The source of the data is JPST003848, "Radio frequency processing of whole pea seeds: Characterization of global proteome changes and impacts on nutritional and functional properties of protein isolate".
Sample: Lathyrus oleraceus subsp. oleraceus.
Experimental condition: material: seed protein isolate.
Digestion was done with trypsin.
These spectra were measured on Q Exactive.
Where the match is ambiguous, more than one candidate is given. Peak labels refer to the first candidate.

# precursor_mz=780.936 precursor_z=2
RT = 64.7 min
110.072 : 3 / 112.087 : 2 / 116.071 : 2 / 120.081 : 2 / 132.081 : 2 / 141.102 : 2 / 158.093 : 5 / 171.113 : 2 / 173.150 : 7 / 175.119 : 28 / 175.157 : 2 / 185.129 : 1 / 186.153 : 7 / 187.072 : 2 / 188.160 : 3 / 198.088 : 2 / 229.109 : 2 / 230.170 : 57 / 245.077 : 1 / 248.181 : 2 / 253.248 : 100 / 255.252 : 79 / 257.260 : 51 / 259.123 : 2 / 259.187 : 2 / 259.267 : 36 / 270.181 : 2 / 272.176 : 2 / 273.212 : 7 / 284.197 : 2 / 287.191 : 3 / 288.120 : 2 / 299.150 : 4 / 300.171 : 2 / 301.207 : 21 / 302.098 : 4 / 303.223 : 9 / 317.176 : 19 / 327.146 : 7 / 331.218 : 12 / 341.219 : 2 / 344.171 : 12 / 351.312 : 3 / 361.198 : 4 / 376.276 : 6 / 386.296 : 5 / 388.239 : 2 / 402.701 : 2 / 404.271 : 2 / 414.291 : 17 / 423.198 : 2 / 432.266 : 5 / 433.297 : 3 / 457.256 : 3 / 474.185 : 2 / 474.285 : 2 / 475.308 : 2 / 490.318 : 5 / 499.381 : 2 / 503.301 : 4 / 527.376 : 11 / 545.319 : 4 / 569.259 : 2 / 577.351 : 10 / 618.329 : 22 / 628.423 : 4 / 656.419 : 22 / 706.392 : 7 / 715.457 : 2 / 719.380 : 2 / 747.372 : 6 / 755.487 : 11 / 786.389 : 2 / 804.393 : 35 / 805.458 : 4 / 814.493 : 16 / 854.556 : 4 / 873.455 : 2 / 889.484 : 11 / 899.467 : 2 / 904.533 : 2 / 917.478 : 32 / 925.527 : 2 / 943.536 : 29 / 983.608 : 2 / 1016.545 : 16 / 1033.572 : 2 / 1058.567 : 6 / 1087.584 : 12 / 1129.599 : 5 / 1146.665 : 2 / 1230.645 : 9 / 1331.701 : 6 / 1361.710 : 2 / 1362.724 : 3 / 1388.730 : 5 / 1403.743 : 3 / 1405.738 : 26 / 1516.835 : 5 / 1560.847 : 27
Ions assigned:
y1: 175.12
y2: 361.20
y3: 474.29
y4: 545.32
y7: 814.49
y8: 943.54
y9: 1058.57
y10: 1129.60
y11: 1230.65
b1: 331.22
b2: 432.27
b3: 503.30
b4: 618.33
b5: 747.37
b6: 804.39
b7: 917.48
b8: 1016.55
b9: 1087.58
y1-NH3: 158.09
y2-NH3: 344.17
y3-NH3: 457.26
y8-H2O: 925.53
b6-H2O: 786.39
b7-H2O: 899.47
a1: 303.22
a2: 404.27
a3: 475.31
a5: 719.38
a7: 889.48
internal-GLV: 270.18
internal-LVA: 284.20
internal-TAD: 288.12
internal-DEG: 302.10
internal-GLVA: 341.22
R-NH3 immonium: 112.09
cleaved tag: 230.17
Rank 1: (tmt)-TTADEGLVALWR (99%)
PTMs: a TMT 6/10/11-plex tag on the N-terminus
Chemical formula: C67[13C]4H114N17[15N]O21
Calculated monoisotopic mass: 1559.8510 Da
Explained intensity: 39%
Cleavages seen: 11 of 11
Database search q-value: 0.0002
From protein: ADP/ATP translocase (KIW84_055775, A0A9D5AIV8)
Organism: Pisum sativum
Neutral mass: 1559.857 Da
Residues the ladder does not order: none
Looks chimeric with: (tmt)-ALLEVVESGGK(tmt) (2+, m/z 780.48): y1 376.28, b2 414.29, y2 433.30, y3 490.32, b3 527.38, y4 577.35, b4 656.42, y5 706.39, b5 755.49, y6 805.46, b6 854.56, y7 904.53, y8 1033.57